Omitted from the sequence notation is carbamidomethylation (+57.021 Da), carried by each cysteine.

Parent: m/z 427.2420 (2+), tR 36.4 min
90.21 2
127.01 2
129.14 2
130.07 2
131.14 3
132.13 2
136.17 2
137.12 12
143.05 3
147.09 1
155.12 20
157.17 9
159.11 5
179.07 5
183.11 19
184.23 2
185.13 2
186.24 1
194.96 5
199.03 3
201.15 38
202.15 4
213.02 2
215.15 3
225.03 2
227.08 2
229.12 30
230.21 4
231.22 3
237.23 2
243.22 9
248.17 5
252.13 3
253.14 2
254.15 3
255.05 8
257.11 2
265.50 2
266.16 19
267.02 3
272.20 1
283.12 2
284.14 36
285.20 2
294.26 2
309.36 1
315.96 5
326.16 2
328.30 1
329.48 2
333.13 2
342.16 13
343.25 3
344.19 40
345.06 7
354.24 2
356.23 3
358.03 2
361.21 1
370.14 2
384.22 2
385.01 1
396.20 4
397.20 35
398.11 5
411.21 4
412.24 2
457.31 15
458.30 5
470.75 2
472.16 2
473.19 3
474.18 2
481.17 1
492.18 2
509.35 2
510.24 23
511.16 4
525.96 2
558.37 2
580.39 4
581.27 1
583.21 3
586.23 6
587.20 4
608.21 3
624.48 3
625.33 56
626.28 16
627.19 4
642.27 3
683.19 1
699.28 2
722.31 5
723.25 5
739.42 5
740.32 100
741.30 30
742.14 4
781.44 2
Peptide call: LDDILEK(+8.01)
P(correct): 0.99
Not ruled out: none found
Modifications: a heavy SILAC label on K7
Calculated mass: 852.4684 Da
Error: +1.2 ppm
Explained intensity: 66%
Cleavages seen: 6 of 6
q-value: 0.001
Marked peaks:
| m/z | ion |
|---|---|
| 137.12 | y1-H2O |
| 155.12 | y1 |
| 201.15 | a2 |
| 229.12 | b2 |
| 266.16 | y2-H2O |
| 284.14 | y2 |
| 344.19 | b3 |
| 397.20 | y3 |
| 398.11 | y3 isotope |
| 457.31 | b4 |
| 458.30 | b4 isotope |
| 510.24 | y4 |
| 511.16 | y4 isotope |
| 625.33 | y5 |
| 626.28 | y5 isotope |
| 699.28 | b6 |
| 722.31 | y6-H2O |
| 740.32 | y6 |
| 741.30 | y6 isotope |

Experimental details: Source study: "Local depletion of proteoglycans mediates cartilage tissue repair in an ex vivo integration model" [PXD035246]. The sample was prepared from Sus scrofa domesticus. Digestion protease: trypsin. MS/MS on Orbitrap Fusion Lumos, fragmentation by HCD. MS2 resolution: low (0.5 m/z tolerance).